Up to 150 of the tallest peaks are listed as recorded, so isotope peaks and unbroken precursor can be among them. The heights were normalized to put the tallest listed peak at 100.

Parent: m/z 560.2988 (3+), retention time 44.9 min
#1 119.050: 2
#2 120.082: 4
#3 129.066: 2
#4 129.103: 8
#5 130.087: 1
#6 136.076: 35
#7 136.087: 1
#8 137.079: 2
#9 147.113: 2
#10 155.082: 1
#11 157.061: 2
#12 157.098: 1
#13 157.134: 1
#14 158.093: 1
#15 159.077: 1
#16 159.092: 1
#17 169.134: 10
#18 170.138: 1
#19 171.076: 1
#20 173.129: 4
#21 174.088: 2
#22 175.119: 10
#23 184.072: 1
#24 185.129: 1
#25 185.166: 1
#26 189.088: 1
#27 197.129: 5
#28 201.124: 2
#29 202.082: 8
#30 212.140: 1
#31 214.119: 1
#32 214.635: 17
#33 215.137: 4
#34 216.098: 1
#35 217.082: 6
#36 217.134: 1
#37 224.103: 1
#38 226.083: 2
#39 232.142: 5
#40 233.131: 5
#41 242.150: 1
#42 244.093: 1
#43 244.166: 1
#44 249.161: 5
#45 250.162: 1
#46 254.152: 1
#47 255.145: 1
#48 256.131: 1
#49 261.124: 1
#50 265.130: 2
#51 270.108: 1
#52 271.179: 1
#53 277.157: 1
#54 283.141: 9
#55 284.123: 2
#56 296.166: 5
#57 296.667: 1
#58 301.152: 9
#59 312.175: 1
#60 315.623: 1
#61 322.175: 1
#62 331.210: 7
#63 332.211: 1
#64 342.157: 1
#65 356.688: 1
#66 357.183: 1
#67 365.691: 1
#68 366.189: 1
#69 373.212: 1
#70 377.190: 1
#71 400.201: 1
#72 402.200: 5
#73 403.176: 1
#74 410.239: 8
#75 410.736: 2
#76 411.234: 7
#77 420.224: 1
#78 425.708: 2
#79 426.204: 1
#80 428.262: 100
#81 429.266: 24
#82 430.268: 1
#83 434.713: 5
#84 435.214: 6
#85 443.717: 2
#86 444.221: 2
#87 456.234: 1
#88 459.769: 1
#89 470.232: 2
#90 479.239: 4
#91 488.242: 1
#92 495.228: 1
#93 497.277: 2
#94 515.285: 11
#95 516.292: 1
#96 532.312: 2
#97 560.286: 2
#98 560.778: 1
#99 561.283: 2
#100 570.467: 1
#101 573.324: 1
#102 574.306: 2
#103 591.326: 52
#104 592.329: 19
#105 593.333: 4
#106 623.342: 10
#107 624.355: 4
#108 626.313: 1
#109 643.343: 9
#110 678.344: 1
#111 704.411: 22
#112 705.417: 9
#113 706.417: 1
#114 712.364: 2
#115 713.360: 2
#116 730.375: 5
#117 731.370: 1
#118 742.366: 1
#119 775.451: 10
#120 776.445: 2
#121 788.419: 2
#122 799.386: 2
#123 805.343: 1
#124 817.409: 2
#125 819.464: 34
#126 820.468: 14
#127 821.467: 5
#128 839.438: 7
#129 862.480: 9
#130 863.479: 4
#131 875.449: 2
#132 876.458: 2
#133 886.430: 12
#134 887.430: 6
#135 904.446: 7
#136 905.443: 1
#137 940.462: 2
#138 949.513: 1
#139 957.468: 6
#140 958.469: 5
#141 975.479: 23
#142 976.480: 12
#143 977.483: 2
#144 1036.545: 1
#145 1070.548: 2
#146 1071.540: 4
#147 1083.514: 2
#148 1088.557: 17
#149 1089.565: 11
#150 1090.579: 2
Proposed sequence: KGSEIQSSSALYPVGR
Assignment confidence: 99%
Molecular formula: C72H119N21O25
Mass error: +3.6 ppm
Matched intensity: 73%
Protein: Histone-lysine N-methyltransferase 2A (KMT2A, Q03164)
Residues: 895-910
Organism: Homo sapiens
Annotated peaks: [(428.26, "y4+"), (591.33, "y5+"), (136.08, "imm. Y"), (429.27, "y4+ iso1"), (975.48, "b10+"), (704.41, "y6+"), (592.33, "y5+ iso1"), (1088.56, "b11+"), (214.64, "y4++"), (886.43, "b9-H2O+"), (976.48, "b10+ iso1"), (515.29, "b5+"), (1089.57, "b11+ iso1"), (175.12, "y1+"), (169.13, "internal PV-CO"), (775.45, "y7+"), (643.34, "b6+"), (862.48, "y8+"), (705.42, "y6+ iso1"), (129.10, "internal VG-CO"), (904.45, "b9+"), (331.21, "y3+"), (411.23, "y4-NH3+"), (957.47, "b10-H2O+"), (217.08, "internal SE"), (887.43, "b9-H2O+ iso1"), (296.17, "y5++"), (232.14, "y2+"), (197.13, "internal PV"), (249.16, "internal LY-CO"), (730.38, "b7+"), (233.13, "internal YP-CO"), (402.20, "b4+"), (958.47, "b10-H2O+ iso1"), (863.48, "y8+ iso1"), (479.24, "b10-H2O++"), (593.33, "y5+ iso2"), (1071.54, "b11-NH3+"), (215.14, "y4++ iso1"), (1070.55, "b11-H2O+"), (712.36, "b7-H2O+"), (137.08, "imm. Y iso1"), (443.72, "b9-H2O++"), (574.31, "y5-NH3+"), (977.48, "b10+ iso2"), (497.28, "b5-H2O+"), (817.41, "b8+"), (444.22, "b9-H2O++ iso1"), (261.12, "internal YP"), (430.27, "y4+ iso2"), (905.44, "b9+ iso1"), (706.42, "y6+ iso2"), (1036.55, "y10+"), (365.69, "b7++"), (322.18, "b6++"), (626.31, "b12++"), (356.69, "b7-H2O++"), (400.20, "b8-H2O++"), (949.51, "y9+"), (488.24, "b10++"), (185.13, "internal AL"), (157.13, "internal AL-CO"), (250.16, "internal LY-CO iso1"), (296.67, "y5++ iso1"), (255.15, "b3-H2O+"), (158.09, "y1-NH3+"), (216.10, "internal QS"), (242.15, "internal IQ"), (254.15, "internal PVG"), (516.29, "b5+ iso1"), (277.16, "internal LY"), (332.21, "y3+ iso1"), (157.10, "internal VG"), (159.08, "internal SA"), (189.09, "internal SE-CO"), (256.13, "b3-NH3+"), (170.14, "internal PV-CO iso1")]

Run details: The biological material was derived from Homo sapiens. Conditions of this sample: treatment: SP1 motif DNA; method: label-free; digestion: trypsin and LysC. The peptides come from proteins digested with trypsin. Dissociation method: HCD.